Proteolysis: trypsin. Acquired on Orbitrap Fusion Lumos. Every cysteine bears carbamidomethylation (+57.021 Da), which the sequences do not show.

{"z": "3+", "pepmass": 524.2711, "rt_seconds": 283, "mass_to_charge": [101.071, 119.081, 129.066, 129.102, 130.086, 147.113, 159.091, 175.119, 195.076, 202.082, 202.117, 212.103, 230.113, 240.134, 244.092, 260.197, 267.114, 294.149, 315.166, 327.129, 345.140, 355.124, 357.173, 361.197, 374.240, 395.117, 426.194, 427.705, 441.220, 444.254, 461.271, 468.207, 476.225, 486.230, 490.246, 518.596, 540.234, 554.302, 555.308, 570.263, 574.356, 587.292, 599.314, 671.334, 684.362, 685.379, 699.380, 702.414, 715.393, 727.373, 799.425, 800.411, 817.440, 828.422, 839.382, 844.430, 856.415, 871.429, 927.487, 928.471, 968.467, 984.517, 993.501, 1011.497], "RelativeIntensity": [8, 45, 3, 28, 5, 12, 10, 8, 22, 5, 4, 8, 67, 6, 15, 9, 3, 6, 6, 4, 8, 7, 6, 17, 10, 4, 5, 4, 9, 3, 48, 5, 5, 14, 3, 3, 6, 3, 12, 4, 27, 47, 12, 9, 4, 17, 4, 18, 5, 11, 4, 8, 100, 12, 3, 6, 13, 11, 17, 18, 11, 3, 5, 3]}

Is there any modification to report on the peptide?
Negative.

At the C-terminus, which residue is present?
Arginine [R].

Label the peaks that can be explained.
175.119 y1 +R, 361.197 y2 +W, 587.292 y4 +PE, 294.149 y4 2+, 715.393 y5 +K, 844.430 y6 +E, 486.230 b4, 599.314 b5 +L, 727.373 b6 +Q, 856.415 b7 +E, 984.517 b8 +K, 570.263 y4-NH3, 839.382 b7-NH3, 699.380 a6, 828.422 a7, 518.596 prec-NH3 3+, 101.071 imm(Q), 159.091 imm(W)

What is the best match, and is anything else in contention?
AREELQEKPEWR (99%)

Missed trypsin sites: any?
Missed after R2; count 1.

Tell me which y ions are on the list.
y1, y2, y4, y5 and y6.

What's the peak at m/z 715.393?
m/z 715.393 represents y5, namely the last 5 residues (KPEWR), charge 1+.